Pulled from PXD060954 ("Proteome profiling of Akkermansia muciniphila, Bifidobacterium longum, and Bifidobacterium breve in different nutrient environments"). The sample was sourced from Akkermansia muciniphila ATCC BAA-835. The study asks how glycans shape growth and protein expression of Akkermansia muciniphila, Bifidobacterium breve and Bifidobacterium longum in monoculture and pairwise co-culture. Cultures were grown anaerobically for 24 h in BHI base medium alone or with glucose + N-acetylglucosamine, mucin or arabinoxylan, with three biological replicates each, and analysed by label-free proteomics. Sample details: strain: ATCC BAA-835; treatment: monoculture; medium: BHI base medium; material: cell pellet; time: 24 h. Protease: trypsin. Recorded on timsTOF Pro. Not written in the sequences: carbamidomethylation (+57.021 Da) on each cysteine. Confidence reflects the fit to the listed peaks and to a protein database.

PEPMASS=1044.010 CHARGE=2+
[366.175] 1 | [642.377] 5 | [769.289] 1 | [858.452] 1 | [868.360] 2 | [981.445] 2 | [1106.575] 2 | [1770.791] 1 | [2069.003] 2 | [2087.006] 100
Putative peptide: HLDCENVIFTTDPVEAVK (good)
PTMs: only the fixed ones | Cleavages seen: 7 of 17 | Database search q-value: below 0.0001 | Protein's organism: Akkermansia muciniphila
Matched peaks: [(366.18, "b3"), (642.38, "y6"), (769.29, "b6"), (858.45, "y8"), (868.36, "b7"), (981.45, "b8"), (1106.58, "y10"), (1770.79, "b15"), (2087.01, "prec")]